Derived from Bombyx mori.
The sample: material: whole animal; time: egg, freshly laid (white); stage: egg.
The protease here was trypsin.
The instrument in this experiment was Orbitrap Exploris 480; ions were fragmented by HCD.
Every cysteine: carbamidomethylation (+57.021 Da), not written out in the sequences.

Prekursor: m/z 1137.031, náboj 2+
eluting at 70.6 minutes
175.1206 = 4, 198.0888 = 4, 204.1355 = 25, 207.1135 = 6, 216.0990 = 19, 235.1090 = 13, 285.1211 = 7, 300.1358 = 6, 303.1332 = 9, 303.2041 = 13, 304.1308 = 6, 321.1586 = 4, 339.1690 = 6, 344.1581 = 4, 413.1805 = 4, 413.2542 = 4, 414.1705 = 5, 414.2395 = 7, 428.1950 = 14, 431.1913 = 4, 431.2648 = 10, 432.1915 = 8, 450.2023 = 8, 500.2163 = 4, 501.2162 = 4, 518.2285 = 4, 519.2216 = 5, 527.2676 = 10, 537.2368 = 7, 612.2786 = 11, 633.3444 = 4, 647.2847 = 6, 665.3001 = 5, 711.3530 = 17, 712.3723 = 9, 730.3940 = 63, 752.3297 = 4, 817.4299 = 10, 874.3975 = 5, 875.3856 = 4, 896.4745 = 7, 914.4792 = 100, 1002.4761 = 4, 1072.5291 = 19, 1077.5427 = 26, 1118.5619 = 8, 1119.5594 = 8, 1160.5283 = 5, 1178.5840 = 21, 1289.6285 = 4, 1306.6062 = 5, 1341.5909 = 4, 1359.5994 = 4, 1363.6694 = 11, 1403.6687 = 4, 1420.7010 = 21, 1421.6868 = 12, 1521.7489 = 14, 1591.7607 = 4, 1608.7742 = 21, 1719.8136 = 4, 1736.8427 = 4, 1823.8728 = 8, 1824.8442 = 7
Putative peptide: FSSQSQSTGGQTYPSPW[Oxidation]QVGK
Est. probability: 85%
PTMs: oxidation on W17
Calculated mass: 2272.0396 Da
Share of listed intensity explained: 83%
Bonds covered: 16 of 20
Observed mass: 2272.047 Da
Interpreted peaks:
m/z 198.0888: int SQ-H2O
m/z 204.1355: y(2)
m/z 207.1135: a(2)
m/z 216.0990: int SQ
m/z 235.1090: b(2)
m/z 285.1211: int SSQ-H2O
m/z 300.1358: int PW[Oxidation]
m/z 303.1332: int SSQ
m/z 303.2041: y(3)
m/z 304.1308: b(3)-H2O
m/z 344.1581: int QSQ
m/z 413.2542: y(4)-H2O
m/z 414.2395: y(4)-NH3
m/z 428.1950: int PW[Oxidation]Q
m/z 431.1913: int SQSQ
m/z 431.2648: y(4)
m/z 432.1915: b(4)-H2O
m/z 450.2023: b(4)
m/z 519.2216: b(5)-H2O
m/z 527.2676: int PW[Oxidation]QV
m/z 537.2368: b(5)
m/z 612.2786: int PSPW[Oxidation]Q
m/z 633.3444: y(5)
m/z 647.2847: b(6)-H2O
m/z 665.3001: b(6)
m/z 711.3530: int PSPW[Oxidation]QV
m/z 730.3940: y(6)
m/z 752.3297: b(7)
m/z 817.4299: y(7)
m/z 896.4745: y(8)-H2O
m/z 914.4792: y(8)
m/z 1077.5427: y(9)
m/z 1178.5840: y(10)
m/z 1289.6285: y(11)-NH3
m/z 1341.5909: b(13)-H2O
m/z 1359.5994: b(13)
m/z 1363.6694: y(12)
m/z 1403.6687: y(13)-NH3
m/z 1420.7010: y(13)
m/z 1521.7489: y(14)
m/z 1591.7607: y(15)-NH3
m/z 1608.7742: y(15)
m/z 1719.8136: y(16)-NH3
m/z 1736.8427: y(16)
m/z 1823.8728: y(17)